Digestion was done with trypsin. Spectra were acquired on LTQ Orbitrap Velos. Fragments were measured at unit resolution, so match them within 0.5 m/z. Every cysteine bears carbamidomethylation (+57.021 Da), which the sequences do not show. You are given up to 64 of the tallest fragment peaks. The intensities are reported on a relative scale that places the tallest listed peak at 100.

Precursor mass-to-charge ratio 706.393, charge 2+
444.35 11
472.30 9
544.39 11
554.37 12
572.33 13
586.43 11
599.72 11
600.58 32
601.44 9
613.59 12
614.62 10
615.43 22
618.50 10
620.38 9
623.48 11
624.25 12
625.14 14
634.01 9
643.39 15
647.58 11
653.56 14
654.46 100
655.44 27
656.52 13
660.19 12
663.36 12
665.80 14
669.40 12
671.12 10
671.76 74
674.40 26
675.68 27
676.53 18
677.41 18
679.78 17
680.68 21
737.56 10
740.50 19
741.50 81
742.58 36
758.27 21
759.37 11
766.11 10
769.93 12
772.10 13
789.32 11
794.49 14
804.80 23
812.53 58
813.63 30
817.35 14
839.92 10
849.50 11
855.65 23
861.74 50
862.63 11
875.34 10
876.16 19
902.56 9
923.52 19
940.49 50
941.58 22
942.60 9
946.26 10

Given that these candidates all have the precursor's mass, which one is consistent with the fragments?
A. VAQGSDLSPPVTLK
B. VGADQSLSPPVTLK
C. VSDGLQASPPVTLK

C, which is VSDGLQASPPVTLK. b and y ions that find a matching peak: 6 for A, 7 for B and 11 for C.

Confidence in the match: secure
Fragment ions: 444.35 a5, 472.30 b5, 572.33 a6, 600.58 b6, 601.44 b6 13C, 654.46 y6, 655.44 y6 13C, 740.50 b8-H2O, 741.50 y7, 742.58 y7 13C, 758.27 b8, 759.37 b8 13C, 812.53 y8, 813.63 y8 13C, 940.49 y9, 941.58 y9 13C